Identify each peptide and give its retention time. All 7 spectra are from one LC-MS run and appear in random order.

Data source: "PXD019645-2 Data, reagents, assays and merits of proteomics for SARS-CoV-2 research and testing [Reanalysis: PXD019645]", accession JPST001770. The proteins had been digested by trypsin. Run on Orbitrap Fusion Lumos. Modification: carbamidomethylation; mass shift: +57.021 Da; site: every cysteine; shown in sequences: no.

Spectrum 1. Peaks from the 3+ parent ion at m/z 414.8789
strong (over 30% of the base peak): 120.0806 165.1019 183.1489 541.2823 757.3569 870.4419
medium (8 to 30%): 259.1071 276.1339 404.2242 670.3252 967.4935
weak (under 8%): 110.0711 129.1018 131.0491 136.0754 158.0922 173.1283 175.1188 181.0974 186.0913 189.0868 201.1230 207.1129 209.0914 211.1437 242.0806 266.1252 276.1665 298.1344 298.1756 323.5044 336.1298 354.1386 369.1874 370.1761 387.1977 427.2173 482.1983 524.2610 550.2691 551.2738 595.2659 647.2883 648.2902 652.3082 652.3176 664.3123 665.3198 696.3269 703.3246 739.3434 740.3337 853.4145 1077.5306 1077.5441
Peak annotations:
* 110.0711 = immonium H
* 120.0806 = immonium F
* 158.0922 = y1-NH3
* 173.1283 = internal IS-CO
* 175.1188 = y1
* 183.1489 = internal PI-CO
* 201.1230 = internal IS
* 211.1437 = internal PI
* 259.1071 = b2-NH3
* 266.1252 = internal HQ
* 276.1339 = b2
* 276.1665 = y2
* 298.1756 = internal PIS
* 336.1298 = internal SEH-H2O
* 354.1386 = internal SEH
* 370.1761 = y6-H2O++
* 387.1977 = y3-NH3
* 404.2242 = y3
* 427.2173 = internal PISE
* 482.1983 = internal SEHQ
* 524.2610 = y4-NH3
* 541.2823 = y4
* 652.3176 = y5-H2O
* 670.3252 = y5
* 739.3434 = y6-H2O
* 740.3337 = y6-NH3
* 757.3569 = y6
* 853.4145 = y7-NH3
* 870.4419 = y7
* 967.4935 = y8
* 1077.5441 = y9-H2O
Possible sequences:
1. FQPISEHQTR (99%)
RT (min): 4.5

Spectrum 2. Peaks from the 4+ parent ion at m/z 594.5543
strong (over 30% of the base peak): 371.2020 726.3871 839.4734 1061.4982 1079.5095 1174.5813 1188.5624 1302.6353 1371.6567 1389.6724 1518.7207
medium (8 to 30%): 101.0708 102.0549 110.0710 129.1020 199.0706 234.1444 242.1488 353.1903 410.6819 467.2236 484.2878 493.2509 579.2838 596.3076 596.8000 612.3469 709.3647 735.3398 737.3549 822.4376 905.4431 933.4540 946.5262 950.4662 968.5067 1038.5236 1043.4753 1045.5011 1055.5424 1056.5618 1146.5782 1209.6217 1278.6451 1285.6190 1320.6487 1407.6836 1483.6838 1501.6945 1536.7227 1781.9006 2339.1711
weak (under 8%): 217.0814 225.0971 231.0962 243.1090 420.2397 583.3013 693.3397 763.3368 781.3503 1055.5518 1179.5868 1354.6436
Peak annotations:
* 101.0708 = immonium Q
* 102.0549 = a1
* 110.0710 = immonium H
* 129.1020 = y1-H2O
* 199.0706 = internal SE-H2O
* 217.0814 = internal SE
* 225.0971 = internal HS
* 231.0962 = a2
* 234.1444 = y2
* 242.1488 = internal LQ
* 243.1090 = internal NQ
* 353.1903 = y3-H2O
* 371.2020 = y3
* 410.6819 = b7-H2O++
* 420.2397 = y7++
* 467.2236 = b8-H2O++
* 484.2878 = y4
* 493.2509 = internal NQLH
* 583.3013 = y10-H2O++
* 596.8000 = b10++
* 612.3469 = y5
* 709.3647 = y6-NH3
* 726.3871 = y6
* 763.3368 = b6-H2O
* 781.3503 = b6
* 822.4376 = y7-NH3
* 839.4734 = y7
* 968.5067 = y8
* 1038.5236 = y9-NH3
* 1055.5518 = y9
* 1061.4982 = b9-H2O
* 1079.5095 = b9
* 1174.5813 = b10-H2O
* 1302.6353 = b11-H2O
* 1320.6487 = b11
* 1389.6724 = b12-H2O
* 1407.6836 = b12
* 1518.7207 = b13-H2O
* 1536.7227 = b13
Possible sequences:
1. EEKEQHGLQLQSEINQLHSK (99%)
RT (min): 7.4

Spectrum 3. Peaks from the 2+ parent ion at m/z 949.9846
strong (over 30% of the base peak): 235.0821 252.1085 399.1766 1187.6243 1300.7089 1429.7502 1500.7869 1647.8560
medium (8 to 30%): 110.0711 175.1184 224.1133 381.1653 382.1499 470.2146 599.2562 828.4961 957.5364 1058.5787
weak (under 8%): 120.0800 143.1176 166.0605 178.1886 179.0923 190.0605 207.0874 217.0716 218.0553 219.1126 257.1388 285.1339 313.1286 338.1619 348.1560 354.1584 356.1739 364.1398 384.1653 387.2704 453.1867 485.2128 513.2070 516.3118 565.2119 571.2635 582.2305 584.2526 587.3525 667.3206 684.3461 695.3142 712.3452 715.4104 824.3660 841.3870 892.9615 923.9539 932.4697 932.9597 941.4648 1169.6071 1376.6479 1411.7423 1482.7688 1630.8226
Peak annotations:
* 110.0711 = immonium H
* 120.0800 = immonium F
* 175.1184 = y1
* 219.1126 = internal FA
* 224.1133 = a2
* 235.0821 = b2-NH3
* 252.1085 = b2
* 257.1388 = internal HF-CO
* 285.1339 = internal HF
* 348.1560 = internal FAE
* 356.1739 = internal HFA
* 381.1653 = b3-H2O
* 382.1499 = b3-NH3
* 387.2704 = y3
* 399.1766 = b3
* 453.1867 = b4-NH3
* 470.2146 = b4
* 485.2128 = internal HFAE
* 516.3118 = y4
* 571.2635 = a5
* 582.2305 = b5-NH3
* 587.3525 = y5
* 599.2562 = b5
* 684.3461 = a6
* 695.3142 = b6-NH3
* 712.3452 = b6
* 715.4104 = y6
* 828.4961 = y7
* 841.3870 = b7
* 892.9615 = y15++
* 941.4648 = precursor-NH3++
* 957.5364 = y8
* 1058.5787 = y9
* 1169.6071 = y10-H2O
* 1187.6243 = y10
* 1300.7089 = y11
* 1411.7423 = y12-H2O
* 1429.7502 = y12
* 1482.7688 = y13-H2O
* 1500.7869 = y13
* 1630.8226 = y14-NH3
* 1647.8560 = y14
Possible sequences:
1. NHFAEIETELQAELVR (99%)
RT (min): 13.4

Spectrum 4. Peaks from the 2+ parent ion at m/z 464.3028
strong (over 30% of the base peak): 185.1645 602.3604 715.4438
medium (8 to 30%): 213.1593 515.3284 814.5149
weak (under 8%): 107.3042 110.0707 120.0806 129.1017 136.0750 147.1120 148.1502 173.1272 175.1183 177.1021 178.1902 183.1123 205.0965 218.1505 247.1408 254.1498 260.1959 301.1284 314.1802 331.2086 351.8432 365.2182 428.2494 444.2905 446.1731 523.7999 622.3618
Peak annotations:
* 175.1183 = y1
* 185.1645 = a2
* 213.1593 = b2
* 314.1802 = y3-NH3
* 331.2086 = y3
* 444.2905 = y4
* 515.3284 = y5
* 602.3604 = y6
* 715.4438 = y7
* 814.5149 = y8
Possible sequences:
1. LVISALGVR (99%)
RT (min): 11.4

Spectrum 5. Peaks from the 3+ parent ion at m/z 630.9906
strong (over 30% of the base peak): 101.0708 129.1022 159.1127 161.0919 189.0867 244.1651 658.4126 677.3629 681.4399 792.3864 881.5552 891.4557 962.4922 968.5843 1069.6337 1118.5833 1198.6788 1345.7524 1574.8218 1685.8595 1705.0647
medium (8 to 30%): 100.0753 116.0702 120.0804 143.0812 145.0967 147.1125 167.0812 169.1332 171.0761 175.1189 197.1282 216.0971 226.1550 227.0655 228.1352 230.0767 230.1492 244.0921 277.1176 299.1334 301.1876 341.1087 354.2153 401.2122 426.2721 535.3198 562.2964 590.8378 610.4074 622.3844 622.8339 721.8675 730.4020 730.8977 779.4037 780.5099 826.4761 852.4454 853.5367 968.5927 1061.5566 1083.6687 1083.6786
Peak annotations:
* 101.0708 = immonium Q
* 120.0804 = immonium F
* 129.1022 = y1-H2O
* 147.1125 = y1
* 161.0919 = a2
* 171.0761 = b2-H2O
* 189.0867 = b2
* 216.0971 = internal SQ
* 226.1550 = y2-H2O
* 230.0767 = internal DN
* 244.0921 = internal QD
* 244.1651 = y2
* 277.1176 = internal FE
* 299.1334 = b3-H2O
* 535.3198 = y10++
* 590.8378 = y11-H2O++
* 610.4074 = y5
* 681.4399 = y6
* 730.4020 = y13++
* 730.8977 = y13++ isotope
* 779.4037 = y14-NH3++
* 780.5099 = y7
* 881.5552 = y8
* 968.5927 = y9
* 1069.6337 = y10
* 1198.6788 = y11
* 1345.7524 = y12
* 1574.8218 = y14
* 1685.8595 = y15-NH3
Possible sequences:
1. TSQDNFETSTVARPIPK (99%)
RT (min): 7.5

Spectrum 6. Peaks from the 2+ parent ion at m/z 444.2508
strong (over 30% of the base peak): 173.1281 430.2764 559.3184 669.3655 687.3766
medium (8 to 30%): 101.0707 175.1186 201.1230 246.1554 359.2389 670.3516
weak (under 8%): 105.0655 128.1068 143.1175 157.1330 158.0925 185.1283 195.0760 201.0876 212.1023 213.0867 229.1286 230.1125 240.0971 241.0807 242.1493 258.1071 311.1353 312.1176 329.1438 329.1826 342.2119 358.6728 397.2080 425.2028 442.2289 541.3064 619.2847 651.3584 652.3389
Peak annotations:
* 101.0707 = immonium Q
* 157.1330 = internal AL-CO
* 158.0925 = y1-NH3
* 173.1281 = a2
* 175.1186 = y1
* 185.1283 = internal AL
* 201.0876 = internal EA
* 201.1230 = b2
* 229.1286 = y2-NH3
* 230.1125 = internal QE-CO
* 240.0971 = internal QE-H2O
* 242.1493 = internal IQ
* 246.1554 = y2
* 258.1071 = internal QE
* 311.1353 = internal QEA-H2O
* 329.1438 = internal QEA
* 329.1826 = b3
* 342.2119 = y3-NH3
* 359.2389 = y3
* 430.2764 = y4
* 442.2289 = internal IQEA
* 541.3064 = y5-H2O
* 559.3184 = y5
* 669.3655 = y6-H2O
* 670.3516 = y6-NH3
* 687.3766 = y6
Possible sequences:
1. SIQEALAR (99%)
RT (min): 6.5

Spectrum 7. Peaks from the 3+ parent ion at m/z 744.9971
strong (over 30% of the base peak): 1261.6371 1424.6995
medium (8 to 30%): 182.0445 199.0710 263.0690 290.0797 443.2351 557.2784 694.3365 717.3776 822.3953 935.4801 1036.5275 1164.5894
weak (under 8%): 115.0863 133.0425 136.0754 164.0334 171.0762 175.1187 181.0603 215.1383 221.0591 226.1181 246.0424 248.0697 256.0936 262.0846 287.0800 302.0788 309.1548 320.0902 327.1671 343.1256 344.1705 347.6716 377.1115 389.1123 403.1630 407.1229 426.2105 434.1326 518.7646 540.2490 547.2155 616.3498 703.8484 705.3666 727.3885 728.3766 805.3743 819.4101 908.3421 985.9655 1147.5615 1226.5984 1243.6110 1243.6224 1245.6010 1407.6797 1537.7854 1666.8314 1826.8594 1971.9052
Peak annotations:
* 133.0425 = immonium C(cam)
* 136.0754 = immonium Y
* 175.1187 = y1
* 199.0710 = b2-CH4SO
* 215.1383 = internal TI
* 226.1181 = internal PQ
* 248.0697 = internal SC
* 256.0936 = b3-CH4SO
* 262.0846 = internal CE-CO
* 263.0690 = b2
* 290.0797 = internal CE
* 302.0788 = b3-H2O
* 309.1548 = internal PQT-H2O
* 320.0902 = b3
* 327.1671 = internal PQT
* 343.1256 = b4-CH4SO
* 347.6716 = y6++
* 377.1115 = internal SCE
* 389.1123 = b4-H2O
* 403.1630 = internal CEI
* 407.1229 = b4
* 426.2105 = y4-NH3
* 434.1326 = internal GSCE
* 443.2351 = y4
* 518.7646 = y9++
* 540.2490 = y5-NH3
* 557.2784 = y5
* 694.3365 = y6
* 703.8484 = y12-H2O++
* 705.3666 = internal PQTIQH
* 805.3743 = y7-NH3
* 822.3953 = y7
* 908.3421 = b8-CH4SO
* 935.4801 = y8
* 985.9655 = y17++
* 1036.5275 = y9
* 1147.5615 = y10-NH3
* 1164.5894 = y10
* 1243.6224 = y11-H2O
* 1261.6371 = y11
* 1407.6797 = y12-NH3
* 1424.6995 = y12
* 1537.7854 = y13
* 1666.8314 = y14
* 1826.8594 = y15
Possible sequences:
1. DM(+15.99)GSCEIYPQTIQHNPNGR (99%)
RT (min): 7.3